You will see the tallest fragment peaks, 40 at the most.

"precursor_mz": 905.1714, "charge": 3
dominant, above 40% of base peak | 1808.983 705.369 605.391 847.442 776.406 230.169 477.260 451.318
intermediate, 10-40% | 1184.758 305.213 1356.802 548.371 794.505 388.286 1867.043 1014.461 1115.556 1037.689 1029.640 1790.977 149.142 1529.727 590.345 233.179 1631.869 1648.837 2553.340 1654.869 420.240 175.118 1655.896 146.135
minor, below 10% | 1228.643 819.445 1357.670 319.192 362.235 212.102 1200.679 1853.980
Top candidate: [TMTpro]-GDLDAAGPNLEGDFK[TMTpro]GPK[TMTpro] (prob. 99%)
Modified residues: a TMTpro tag on the N-terminus, a TMTpro tag on K15 and a TMTpro tag on K18 | Elemental formula: C102[13C]21H196N24[15N]6O37 | Explained intensity: 61% | Bond coverage: 14 of 17 | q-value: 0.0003 | Protein: AHNAK nucleoprotein (Ahnak, E9Q616) | Residues: 3159-3176 | Organism: Mus musculus
Interpreted peaks:
internal PN	212.102
tag ion	305.213
b1	362.235
y1	451.318
b2	477.260
y2	548.371
b3	590.345
y3	605.391
b4	705.369
b5	776.406
a6	819.445
b6	847.442
y4	1037.689
b9	1115.556
y5	1184.758
b10	1228.643
y7	1356.802
b13	1529.727
y12	1867.043

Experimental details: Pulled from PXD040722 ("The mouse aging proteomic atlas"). The analysed material came from Mus musculus. Proteins were proteolysed with trypsin. Acquisition instrument: Orbitrap Fusion Lumos.